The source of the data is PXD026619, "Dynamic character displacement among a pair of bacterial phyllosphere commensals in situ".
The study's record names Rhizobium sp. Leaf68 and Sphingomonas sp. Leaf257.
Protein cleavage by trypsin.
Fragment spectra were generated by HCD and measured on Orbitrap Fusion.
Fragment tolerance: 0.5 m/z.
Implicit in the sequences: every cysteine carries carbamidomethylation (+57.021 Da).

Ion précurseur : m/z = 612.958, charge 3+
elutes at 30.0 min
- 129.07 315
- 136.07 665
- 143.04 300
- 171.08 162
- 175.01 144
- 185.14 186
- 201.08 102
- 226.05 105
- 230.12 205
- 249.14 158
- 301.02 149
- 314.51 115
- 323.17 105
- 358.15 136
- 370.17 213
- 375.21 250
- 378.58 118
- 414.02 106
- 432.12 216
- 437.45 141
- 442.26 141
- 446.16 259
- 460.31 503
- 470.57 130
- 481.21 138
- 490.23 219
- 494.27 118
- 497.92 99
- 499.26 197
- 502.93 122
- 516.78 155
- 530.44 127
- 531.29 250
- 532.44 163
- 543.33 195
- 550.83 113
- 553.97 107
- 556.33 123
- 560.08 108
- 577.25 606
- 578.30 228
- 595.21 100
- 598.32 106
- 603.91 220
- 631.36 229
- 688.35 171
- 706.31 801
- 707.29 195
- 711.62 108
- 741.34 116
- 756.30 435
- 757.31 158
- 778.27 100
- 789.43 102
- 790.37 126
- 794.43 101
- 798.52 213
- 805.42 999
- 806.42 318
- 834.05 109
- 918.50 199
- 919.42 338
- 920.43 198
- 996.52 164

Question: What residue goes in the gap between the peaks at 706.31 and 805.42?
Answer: Peak-to-peak difference 99.11; matches valine (V), residue mass 99.07.

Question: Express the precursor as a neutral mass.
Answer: The calculation (m/z − 1.00728) × 3 returns 1835.852 Da.

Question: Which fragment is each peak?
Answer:
| m/z | ion |
|---|---|
| 129.07 | y1-H2O |
| 136.07 | immonium Y |
| 358.15 | y4-NH3 |
| 375.21 | y4 |
| 490.23 | y5 |
| 516.78 | b9++ |
| 531.29 | b5 |
| 577.25 | y6 |
| 578.30 | y6 iso1 |
| 706.31 | y7 |
| 707.29 | y7 iso1 |
| 756.30 | b7 |
| 757.31 | b7 iso1 |
| 805.42 | y8 |
| 806.42 | y8 iso1 |
| 918.50 | y9 |
| 919.42 | b8 |
| 920.43 | b8 iso1 |

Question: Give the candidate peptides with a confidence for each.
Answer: ASKDEPQYIVESDNGGK
Chance of being right: 99%

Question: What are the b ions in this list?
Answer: b5, b7, b8 and b9.

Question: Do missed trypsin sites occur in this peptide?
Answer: 1, namely after K3.

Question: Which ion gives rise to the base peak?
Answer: The ion observed at m/z 805.42 is y8. It represents the last 8 residues (VESDNGGK), charge 1+.